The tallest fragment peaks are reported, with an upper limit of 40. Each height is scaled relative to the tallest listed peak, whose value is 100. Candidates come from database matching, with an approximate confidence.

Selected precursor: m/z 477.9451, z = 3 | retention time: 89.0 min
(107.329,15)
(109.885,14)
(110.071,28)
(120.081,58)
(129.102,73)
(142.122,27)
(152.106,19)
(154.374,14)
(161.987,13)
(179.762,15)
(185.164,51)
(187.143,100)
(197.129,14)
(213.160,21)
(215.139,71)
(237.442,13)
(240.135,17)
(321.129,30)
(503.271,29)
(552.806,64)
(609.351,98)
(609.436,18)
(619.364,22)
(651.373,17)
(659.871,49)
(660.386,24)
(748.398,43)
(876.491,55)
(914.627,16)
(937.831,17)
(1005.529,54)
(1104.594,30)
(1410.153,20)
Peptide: LTLVEKEMRVTL, 0.99
Calculated monoisotopic mass: 1430.8167 Da; Explained intensity: 61%; Backbone bonds with an ion: 7 of 11; From protein: Cytoplasmic dynein 1 heavy chain 1 (DYNC1H1, Q14204); Neutral mass: 1430.813 Da; Order not fixed by the main ion series: M8-L12
Peak identities:
185.164,internal LV-CO
187.143,a2+
197.129,b2-H2O+
213.160,internal LV
215.139,b2+
503.271,y8++
552.806,y9++
609.351,y10++
619.364,y5+
659.871,y11++
748.398,y6+
876.491,y7+
1005.529,y8+
1104.594,y9+

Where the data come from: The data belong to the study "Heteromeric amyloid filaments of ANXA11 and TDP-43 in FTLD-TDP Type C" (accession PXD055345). Origin (species): Homo sapiens. Conditions of this sample: material: prefrontal cortex, sarkosyl-insoluble filament extract; clinical group: FTLD-TDP type C; extract: sarkosyl-insoluble, chymotrypsin digest; fraction: 5. The sample was digested using chymotrypsin. Acquisition: HCD on Q Exactive Plus.